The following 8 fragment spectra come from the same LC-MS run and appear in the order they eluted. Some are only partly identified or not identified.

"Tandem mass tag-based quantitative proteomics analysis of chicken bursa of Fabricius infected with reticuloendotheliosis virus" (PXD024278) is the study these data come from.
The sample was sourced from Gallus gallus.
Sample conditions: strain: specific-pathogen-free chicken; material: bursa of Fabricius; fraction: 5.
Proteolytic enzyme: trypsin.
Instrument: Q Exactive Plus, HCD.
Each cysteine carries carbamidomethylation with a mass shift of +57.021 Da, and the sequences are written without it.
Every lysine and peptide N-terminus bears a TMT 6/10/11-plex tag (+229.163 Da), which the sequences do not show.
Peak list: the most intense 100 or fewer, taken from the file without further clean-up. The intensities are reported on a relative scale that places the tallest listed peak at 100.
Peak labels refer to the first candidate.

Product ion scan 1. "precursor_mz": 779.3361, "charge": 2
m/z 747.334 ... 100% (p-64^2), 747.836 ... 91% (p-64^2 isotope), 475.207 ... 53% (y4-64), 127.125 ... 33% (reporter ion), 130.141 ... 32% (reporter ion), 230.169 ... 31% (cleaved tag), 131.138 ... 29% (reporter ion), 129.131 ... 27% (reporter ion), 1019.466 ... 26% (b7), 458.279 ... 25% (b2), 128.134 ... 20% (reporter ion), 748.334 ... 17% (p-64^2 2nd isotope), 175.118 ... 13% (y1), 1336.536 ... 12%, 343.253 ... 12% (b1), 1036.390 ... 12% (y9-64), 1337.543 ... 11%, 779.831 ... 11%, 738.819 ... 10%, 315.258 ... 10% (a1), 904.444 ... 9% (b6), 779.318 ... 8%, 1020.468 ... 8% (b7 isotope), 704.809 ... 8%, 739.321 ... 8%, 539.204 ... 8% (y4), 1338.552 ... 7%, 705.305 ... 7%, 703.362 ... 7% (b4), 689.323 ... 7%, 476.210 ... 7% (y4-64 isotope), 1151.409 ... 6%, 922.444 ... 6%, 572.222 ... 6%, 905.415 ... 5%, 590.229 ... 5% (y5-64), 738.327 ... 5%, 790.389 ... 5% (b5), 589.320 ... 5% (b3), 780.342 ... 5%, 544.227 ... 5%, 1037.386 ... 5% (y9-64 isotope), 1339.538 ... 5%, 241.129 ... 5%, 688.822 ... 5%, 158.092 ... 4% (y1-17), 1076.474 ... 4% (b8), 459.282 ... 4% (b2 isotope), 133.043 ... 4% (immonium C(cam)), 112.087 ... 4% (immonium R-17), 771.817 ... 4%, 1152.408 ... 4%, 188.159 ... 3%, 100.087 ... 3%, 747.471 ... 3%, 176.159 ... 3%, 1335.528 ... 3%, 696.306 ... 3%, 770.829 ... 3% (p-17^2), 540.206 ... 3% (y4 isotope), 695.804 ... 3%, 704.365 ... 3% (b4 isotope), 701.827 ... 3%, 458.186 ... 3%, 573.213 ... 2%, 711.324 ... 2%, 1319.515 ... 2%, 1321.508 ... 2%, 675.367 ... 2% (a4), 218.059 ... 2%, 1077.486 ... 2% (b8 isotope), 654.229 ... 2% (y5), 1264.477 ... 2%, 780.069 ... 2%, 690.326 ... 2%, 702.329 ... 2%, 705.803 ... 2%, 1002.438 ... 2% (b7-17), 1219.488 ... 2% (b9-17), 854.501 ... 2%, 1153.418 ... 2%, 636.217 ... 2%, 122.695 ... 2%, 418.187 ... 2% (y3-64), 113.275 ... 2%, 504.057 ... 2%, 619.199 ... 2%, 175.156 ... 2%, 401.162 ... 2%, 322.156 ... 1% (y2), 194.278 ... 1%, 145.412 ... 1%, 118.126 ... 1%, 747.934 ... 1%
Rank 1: IDMNSNN[Deamidated]GCM[Oxidation]R (prob. 98%)
PTMs: deamidation on N7 and oxidation on M10; Theoretical neutral mass: 1556.6584 Da; Residues whose order the peaks leave open: none

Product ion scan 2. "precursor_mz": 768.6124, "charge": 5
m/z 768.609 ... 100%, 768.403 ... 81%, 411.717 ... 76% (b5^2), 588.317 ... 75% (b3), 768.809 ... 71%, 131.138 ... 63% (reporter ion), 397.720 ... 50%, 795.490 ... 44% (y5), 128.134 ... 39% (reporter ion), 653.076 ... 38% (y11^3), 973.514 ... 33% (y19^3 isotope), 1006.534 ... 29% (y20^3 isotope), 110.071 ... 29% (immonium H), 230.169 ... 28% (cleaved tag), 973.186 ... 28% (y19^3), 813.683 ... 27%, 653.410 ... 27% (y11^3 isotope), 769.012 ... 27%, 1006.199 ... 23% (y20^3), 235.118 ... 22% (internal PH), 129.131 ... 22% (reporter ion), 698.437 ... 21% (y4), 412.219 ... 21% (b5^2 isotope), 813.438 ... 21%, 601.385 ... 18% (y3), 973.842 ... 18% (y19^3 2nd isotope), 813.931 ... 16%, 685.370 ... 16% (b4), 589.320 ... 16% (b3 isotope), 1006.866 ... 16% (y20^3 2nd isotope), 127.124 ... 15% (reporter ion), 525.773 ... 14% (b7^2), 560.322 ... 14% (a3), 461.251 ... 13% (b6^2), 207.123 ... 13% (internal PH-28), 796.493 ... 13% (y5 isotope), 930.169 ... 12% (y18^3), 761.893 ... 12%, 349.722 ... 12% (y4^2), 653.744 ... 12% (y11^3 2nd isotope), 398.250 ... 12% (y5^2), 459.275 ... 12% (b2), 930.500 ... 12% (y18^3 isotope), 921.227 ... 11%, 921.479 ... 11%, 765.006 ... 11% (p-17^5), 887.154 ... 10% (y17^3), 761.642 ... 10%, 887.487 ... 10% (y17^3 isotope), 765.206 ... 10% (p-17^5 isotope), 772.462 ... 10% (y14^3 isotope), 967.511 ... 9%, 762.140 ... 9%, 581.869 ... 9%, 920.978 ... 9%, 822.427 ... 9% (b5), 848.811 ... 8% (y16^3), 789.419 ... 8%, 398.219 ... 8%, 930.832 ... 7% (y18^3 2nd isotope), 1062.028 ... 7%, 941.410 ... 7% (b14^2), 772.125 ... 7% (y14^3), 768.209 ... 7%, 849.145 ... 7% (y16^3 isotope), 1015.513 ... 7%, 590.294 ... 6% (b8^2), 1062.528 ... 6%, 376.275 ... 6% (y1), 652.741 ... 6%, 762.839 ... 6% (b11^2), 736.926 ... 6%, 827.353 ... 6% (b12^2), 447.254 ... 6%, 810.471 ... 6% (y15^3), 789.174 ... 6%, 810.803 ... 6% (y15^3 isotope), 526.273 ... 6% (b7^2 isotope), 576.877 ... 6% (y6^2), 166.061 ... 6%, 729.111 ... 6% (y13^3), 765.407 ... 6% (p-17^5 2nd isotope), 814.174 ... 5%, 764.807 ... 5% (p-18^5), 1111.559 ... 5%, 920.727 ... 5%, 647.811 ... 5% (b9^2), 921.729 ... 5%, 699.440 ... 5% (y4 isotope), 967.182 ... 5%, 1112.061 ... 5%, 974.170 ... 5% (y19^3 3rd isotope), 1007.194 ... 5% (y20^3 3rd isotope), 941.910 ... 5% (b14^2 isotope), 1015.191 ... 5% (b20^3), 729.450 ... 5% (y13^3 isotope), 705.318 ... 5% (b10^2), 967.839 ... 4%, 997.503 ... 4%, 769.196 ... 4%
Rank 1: TQEPHVEEDDDELDGKLNYKPPPQK as its M+1 isotope (prob. 99%)
PTMs: only the fixed ones; Theoretical neutral mass: 3837.0244 Da; Residues whose order the peaks leave open: T1-Q2, L13-D14, G15-Y19, P23-Q24

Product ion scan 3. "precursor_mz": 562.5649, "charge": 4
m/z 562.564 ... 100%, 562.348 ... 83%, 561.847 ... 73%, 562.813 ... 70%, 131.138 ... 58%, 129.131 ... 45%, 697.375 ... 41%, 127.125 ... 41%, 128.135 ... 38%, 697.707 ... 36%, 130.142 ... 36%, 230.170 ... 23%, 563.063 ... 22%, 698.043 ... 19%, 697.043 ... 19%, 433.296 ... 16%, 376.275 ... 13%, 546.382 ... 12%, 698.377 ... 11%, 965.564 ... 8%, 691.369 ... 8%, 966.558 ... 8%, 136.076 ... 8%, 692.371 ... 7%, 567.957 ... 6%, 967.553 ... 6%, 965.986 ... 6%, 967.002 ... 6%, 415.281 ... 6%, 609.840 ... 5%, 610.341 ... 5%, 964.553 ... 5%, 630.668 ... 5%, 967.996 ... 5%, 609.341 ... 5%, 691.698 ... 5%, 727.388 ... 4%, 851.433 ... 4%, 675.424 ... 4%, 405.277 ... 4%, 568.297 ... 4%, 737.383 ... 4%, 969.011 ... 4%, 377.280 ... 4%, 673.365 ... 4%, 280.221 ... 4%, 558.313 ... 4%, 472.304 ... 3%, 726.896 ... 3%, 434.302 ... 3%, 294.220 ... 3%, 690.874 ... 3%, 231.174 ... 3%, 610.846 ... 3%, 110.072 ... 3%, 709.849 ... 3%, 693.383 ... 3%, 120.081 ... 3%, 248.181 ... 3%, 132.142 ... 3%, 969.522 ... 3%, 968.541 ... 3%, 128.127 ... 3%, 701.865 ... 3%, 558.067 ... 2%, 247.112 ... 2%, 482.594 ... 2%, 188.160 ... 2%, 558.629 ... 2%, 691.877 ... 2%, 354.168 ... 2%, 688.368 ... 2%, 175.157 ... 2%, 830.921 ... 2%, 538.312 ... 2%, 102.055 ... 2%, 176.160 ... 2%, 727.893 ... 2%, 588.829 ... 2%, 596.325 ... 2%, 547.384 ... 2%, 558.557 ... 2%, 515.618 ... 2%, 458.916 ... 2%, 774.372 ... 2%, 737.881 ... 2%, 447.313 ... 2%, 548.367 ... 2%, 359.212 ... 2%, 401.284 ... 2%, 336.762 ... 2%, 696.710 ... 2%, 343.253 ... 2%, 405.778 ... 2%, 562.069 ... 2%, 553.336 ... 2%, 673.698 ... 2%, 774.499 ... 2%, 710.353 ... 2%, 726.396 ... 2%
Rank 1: no peptide assigned

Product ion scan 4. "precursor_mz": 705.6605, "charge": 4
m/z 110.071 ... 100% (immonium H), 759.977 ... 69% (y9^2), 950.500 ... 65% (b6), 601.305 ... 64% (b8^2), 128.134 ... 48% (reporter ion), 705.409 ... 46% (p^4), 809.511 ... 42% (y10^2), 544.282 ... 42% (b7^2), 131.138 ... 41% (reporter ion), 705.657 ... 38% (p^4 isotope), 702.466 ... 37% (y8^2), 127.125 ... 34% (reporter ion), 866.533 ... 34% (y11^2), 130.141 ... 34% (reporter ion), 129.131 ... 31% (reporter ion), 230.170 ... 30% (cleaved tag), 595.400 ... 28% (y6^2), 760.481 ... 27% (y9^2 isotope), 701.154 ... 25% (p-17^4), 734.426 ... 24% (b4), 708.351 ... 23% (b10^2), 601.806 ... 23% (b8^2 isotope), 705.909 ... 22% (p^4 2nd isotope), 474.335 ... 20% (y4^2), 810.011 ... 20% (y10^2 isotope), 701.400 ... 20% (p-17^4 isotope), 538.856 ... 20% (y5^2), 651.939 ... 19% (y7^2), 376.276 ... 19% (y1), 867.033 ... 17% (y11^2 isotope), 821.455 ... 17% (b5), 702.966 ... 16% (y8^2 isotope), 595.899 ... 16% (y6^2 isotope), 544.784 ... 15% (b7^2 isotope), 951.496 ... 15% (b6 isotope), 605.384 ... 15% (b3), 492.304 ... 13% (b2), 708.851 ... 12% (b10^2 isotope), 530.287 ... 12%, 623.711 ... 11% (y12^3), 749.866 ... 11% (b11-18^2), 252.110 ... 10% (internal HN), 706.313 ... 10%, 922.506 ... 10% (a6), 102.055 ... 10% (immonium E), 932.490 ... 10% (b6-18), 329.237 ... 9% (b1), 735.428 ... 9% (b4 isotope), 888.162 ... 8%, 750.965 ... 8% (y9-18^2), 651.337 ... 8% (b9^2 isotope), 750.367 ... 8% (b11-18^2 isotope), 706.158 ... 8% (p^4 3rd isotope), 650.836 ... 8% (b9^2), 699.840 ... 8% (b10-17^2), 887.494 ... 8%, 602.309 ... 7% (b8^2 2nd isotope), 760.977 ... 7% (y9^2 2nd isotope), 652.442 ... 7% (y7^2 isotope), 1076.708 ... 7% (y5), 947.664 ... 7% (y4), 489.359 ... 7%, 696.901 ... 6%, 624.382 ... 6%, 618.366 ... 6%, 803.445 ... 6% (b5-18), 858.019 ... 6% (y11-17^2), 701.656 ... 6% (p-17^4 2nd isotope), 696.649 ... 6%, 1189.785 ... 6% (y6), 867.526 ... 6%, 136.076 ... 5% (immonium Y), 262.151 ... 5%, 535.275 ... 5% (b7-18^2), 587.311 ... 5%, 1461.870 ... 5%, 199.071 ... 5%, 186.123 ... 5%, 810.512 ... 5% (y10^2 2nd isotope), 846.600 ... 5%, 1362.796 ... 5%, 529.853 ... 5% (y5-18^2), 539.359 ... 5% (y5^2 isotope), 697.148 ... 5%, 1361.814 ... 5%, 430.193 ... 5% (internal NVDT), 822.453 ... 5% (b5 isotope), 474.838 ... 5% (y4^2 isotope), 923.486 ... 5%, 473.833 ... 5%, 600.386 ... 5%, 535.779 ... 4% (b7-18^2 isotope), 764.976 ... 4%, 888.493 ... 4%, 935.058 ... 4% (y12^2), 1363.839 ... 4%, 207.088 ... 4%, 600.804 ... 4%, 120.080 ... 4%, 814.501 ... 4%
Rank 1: VYIESEHNVDTLLETLKK as its M+1 isotope (prob. 99%)
PTMs: only the fixed ones; Theoretical neutral mass: 2817.6096 Da; Residues whose order the peaks leave open: T15-K17

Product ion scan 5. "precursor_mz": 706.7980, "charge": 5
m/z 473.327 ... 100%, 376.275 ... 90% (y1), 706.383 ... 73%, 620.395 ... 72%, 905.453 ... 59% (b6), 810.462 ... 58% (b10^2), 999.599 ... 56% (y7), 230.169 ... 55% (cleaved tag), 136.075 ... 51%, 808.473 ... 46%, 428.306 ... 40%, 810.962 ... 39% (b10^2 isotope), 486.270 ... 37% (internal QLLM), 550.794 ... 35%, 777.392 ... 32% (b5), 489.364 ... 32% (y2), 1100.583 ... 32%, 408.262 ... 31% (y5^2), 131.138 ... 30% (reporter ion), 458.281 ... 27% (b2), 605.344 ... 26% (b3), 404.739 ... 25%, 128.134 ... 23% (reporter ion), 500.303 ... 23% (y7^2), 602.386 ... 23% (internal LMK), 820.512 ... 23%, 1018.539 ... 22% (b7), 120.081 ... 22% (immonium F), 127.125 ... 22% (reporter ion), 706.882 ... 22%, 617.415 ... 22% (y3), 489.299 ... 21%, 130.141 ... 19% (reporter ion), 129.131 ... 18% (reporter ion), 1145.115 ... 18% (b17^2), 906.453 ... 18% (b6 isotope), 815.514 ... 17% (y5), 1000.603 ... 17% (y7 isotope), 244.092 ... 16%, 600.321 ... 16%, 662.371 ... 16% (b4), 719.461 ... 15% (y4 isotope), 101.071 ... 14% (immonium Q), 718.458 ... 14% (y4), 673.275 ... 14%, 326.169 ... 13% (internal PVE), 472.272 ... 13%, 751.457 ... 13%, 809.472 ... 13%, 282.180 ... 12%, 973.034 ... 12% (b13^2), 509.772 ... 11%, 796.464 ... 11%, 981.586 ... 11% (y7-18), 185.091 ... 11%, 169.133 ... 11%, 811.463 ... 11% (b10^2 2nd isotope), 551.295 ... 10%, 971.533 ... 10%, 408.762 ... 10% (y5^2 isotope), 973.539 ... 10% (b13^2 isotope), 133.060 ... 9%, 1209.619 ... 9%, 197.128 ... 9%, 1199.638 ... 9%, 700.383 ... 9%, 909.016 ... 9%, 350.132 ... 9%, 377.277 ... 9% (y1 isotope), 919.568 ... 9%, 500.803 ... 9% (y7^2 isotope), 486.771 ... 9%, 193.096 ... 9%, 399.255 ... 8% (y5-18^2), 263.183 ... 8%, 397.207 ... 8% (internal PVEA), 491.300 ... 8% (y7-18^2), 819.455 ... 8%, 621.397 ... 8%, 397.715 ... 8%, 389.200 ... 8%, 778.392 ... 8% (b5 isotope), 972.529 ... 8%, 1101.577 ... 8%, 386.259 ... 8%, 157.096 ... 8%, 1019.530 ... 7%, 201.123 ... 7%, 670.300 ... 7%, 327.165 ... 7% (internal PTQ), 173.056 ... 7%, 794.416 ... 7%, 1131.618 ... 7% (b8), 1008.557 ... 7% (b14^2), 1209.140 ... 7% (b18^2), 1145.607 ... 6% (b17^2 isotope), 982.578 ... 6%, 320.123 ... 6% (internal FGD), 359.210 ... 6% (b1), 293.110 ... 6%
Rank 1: EVFGDQLLMKPVEASADQLPSPTQLK as its M+1 isotope (prob. 99%)
PTMs: only the fixed ones; Theoretical neutral mass: 3527.9518 Da; Residues whose order the peaks leave open: M9-K10, P11-E13, S15-D17, P20-S21

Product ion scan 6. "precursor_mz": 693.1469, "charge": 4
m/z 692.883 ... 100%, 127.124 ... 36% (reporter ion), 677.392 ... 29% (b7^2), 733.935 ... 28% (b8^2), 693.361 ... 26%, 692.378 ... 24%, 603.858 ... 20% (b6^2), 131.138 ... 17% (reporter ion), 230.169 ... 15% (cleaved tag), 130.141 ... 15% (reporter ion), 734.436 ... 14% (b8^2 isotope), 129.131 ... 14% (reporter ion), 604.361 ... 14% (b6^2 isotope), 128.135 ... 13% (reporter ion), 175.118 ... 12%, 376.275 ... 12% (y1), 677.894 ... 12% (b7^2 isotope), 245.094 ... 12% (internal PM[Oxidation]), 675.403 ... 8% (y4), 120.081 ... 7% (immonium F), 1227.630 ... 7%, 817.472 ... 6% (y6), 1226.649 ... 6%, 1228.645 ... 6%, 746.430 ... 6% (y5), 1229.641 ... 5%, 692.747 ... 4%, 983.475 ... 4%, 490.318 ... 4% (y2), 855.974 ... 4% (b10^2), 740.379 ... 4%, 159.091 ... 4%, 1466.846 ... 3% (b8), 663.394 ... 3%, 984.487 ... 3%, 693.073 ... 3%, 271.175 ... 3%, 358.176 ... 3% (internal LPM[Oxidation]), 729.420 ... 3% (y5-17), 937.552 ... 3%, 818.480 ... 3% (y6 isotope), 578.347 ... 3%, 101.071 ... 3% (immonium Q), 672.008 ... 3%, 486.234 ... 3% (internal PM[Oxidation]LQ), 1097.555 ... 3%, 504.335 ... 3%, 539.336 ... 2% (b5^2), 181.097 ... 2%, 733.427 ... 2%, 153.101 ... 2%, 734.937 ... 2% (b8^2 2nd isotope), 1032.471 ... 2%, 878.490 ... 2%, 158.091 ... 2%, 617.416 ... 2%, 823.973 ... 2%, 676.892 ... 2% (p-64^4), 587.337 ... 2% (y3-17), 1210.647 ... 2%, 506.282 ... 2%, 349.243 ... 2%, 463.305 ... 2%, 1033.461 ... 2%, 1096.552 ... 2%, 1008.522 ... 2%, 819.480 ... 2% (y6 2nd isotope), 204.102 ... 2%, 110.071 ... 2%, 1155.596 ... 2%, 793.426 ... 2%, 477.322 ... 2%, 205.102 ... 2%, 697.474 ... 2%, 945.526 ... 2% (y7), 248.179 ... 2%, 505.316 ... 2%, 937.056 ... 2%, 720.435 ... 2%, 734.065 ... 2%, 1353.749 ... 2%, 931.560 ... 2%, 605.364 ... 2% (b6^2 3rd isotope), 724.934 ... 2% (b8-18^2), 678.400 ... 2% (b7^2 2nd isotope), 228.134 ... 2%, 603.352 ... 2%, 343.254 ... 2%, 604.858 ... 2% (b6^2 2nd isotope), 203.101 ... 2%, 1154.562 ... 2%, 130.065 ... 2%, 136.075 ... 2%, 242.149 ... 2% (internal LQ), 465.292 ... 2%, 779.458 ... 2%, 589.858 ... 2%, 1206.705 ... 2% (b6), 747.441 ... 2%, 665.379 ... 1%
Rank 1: KITFEEFLPM[Oxidation]LQAAANNK as its M+1 isotope (prob. 90%); or KITFEEFLP[Oxidation]MLQAAANNK as its M+1 isotope (prob. 10%)
These differ only in where the modification sits.
PTMs: oxidation on M10; Theoretical neutral mass: 2767.5551 Da; Residues whose order the peaks leave open: K1-E5, P9-M10, A15-N16

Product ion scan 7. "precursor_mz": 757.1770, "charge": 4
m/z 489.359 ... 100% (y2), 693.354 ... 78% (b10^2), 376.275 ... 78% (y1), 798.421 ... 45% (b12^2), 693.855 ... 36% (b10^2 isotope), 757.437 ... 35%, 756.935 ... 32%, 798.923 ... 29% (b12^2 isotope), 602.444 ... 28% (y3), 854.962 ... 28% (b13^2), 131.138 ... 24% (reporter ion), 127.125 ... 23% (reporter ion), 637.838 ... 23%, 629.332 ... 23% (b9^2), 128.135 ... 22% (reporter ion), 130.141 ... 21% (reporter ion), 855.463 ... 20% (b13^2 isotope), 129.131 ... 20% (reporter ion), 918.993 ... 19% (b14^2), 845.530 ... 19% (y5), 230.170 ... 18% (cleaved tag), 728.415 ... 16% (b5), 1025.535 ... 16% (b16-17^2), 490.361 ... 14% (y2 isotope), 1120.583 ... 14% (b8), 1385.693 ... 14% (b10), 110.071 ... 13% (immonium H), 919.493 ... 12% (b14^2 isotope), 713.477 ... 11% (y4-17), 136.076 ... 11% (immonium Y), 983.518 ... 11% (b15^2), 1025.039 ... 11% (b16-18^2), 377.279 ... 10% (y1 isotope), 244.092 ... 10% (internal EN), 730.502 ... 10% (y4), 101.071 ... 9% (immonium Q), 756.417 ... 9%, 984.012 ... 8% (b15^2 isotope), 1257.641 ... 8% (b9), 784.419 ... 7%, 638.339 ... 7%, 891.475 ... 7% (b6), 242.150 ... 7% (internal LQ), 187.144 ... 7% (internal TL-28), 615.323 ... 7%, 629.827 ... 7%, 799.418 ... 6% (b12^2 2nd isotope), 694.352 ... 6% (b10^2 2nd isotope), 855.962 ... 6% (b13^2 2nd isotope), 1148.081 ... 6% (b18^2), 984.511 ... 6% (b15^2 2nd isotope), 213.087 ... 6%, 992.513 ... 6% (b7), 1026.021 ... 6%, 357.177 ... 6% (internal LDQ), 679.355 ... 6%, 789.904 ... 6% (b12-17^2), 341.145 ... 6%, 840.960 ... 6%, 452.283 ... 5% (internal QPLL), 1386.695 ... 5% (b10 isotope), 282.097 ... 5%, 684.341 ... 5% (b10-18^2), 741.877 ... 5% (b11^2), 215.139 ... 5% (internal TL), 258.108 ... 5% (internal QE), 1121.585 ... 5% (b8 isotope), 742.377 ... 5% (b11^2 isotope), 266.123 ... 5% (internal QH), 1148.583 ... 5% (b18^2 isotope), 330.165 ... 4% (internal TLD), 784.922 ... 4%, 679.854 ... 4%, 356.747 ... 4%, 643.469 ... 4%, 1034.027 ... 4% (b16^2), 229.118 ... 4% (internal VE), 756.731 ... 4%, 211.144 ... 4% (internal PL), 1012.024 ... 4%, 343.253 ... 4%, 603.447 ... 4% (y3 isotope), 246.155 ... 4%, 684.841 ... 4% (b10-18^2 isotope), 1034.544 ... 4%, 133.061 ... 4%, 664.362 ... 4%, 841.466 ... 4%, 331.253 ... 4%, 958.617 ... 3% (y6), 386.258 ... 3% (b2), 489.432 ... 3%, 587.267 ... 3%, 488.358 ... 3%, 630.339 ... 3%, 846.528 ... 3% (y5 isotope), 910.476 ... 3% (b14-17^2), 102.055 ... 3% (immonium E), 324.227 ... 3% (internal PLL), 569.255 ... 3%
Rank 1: GVENVYTQHQPLLQETLDQLIK as its M+1 isotope (prob. 99%)
PTMs: only the fixed ones; Theoretical neutral mass: 3023.6697 Da; Residues whose order the peaks leave open: G1-V2, E3-V5

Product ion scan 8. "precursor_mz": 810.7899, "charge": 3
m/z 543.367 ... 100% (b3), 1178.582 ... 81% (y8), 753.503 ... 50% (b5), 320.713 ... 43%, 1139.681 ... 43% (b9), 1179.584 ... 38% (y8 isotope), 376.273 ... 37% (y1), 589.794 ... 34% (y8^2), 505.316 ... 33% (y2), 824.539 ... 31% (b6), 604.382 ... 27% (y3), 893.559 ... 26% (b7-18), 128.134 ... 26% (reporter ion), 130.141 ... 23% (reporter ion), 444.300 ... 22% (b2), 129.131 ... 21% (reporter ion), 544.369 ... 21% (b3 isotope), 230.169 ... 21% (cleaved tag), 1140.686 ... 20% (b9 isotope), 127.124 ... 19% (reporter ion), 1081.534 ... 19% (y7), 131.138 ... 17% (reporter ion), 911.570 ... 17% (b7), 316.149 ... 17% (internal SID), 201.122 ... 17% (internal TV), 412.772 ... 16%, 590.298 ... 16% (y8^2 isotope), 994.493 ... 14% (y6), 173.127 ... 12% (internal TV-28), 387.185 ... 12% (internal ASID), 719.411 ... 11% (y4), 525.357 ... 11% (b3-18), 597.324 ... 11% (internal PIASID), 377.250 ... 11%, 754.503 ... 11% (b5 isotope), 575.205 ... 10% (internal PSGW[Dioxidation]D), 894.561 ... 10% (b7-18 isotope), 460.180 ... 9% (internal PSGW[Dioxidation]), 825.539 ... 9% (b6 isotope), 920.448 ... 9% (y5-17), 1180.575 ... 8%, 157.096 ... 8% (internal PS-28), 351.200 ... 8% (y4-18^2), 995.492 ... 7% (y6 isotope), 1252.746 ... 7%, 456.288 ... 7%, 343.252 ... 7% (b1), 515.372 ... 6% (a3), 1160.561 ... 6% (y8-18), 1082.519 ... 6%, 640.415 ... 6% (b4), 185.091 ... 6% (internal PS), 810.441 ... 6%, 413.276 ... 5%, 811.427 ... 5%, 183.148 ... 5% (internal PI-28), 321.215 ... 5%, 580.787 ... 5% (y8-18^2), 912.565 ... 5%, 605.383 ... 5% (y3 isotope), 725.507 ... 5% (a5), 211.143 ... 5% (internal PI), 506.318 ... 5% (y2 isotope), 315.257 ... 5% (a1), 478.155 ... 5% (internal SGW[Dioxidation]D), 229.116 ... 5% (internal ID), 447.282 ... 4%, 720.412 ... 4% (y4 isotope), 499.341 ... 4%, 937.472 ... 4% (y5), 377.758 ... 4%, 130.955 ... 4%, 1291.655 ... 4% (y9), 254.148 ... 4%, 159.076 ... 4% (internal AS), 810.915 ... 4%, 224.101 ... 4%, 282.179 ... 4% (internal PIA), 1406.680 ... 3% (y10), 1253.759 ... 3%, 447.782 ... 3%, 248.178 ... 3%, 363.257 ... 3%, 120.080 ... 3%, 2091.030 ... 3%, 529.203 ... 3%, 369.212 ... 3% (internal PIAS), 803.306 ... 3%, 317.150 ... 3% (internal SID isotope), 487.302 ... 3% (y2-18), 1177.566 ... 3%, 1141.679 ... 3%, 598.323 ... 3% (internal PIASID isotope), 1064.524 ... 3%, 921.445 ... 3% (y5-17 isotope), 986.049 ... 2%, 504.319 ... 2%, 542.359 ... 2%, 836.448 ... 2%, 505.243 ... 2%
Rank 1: ITVPIASIDIPSGW[Dioxidation]DVEK (prob. 90%)
PTMs: dioxidation on W14; Theoretical neutral mass: 2429.3459 Da; Residues whose order the peaks leave open: none